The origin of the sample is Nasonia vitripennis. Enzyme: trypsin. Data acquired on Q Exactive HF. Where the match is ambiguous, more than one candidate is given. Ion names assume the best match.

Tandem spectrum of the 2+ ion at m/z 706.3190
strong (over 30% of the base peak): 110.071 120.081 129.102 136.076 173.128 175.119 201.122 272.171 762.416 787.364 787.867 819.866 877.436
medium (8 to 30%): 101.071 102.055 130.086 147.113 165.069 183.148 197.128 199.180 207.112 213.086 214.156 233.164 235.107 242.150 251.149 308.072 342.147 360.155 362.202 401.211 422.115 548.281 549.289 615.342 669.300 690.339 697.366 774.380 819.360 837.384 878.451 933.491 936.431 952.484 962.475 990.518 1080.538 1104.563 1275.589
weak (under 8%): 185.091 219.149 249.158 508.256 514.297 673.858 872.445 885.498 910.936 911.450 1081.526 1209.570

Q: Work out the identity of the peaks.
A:
y1 +R 175.119
y2 +P 272.171
y3 +E 401.211
y4 +I 514.297
y5 +T 615.342
y6 +F 762.416
y7 +D 877.436
y8 +L 990.518
y9 +N 1104.563
b2 +M(+15.99)C(+57.02) 308.072
b3 +N 422.115
immonium E 102.055
immonium F 120.081

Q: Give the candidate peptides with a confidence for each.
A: {"M(+15.99)C(+57.02)NLDFTIEPR": 0.99}

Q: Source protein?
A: Metaxin-2 (A0A7M7Q1R2), residues 104 to 114; number of other genes with the same peptide: 7.

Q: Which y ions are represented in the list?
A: y1, y2, y3, y4, y5, y6, y7, y8 and y9.

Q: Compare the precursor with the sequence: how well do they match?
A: Theoretical m/z = 706.3209, thus error = -2.6 ppm.

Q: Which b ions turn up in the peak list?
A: b2 and b3.